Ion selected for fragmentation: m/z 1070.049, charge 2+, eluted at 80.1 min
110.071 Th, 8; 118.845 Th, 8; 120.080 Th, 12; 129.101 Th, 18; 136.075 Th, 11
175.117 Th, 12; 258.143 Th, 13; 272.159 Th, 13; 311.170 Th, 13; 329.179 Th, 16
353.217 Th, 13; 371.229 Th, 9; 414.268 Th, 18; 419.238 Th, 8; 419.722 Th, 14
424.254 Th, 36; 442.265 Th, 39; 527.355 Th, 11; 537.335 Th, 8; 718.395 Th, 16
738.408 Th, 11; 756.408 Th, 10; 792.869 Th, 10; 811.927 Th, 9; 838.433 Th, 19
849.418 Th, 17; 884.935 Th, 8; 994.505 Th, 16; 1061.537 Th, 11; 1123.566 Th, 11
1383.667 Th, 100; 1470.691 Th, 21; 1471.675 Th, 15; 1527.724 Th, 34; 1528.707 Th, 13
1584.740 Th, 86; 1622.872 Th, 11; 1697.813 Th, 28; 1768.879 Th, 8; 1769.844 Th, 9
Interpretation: GISLALGGSPYEFEGK[GG]MLR (0.99)
Modified residues: a diglycine remnant of ubiquitin on K16
Elemental formula: C95H151N25O29S
Backbone bonds with an ion: 12 of 18
Neutral mass: 2138.083 Da
Fragment annotation: 120.080 -> immonium F, 136.075 -> immonium Y, 175.117 -> y1, 258.143 -> b3, 272.159 -> int. SLA, 353.217 -> b4-H2O, 371.229 -> b4, 414.268 -> a5, 419.238 -> y3, 424.254 -> b5-H2O, 442.265 -> b5, 537.335 -> b6-H2O, 718.395 -> y5, 738.408 -> b9-H2O, 792.869 -> y13++, 849.418 -> y14++, 884.935 -> y15++, 994.505 -> y7, 1061.537 -> prec-NH3++, 1123.566 -> y8, 1383.667 -> y10, 1470.691 -> y11, 1527.724 -> y12, 1584.740 -> y13, 1697.813 -> y14, 1768.879 -> y15

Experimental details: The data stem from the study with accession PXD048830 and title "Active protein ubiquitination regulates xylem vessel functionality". The biological source of the sample is Arabidopsis thaliana. Sample details: material: seedling; treatment: dexamethasone (DEX); dose: 10 uM; time: 6 h; medium: Murashige and Skoog medium; extract: ubiquitin remnant (K-ε-GG) peptide immunoprecipitation. Proteins were proteolysed with trypsin. For these measurements the instrument was Q Exactive Plus and fragmentation was done by HCD.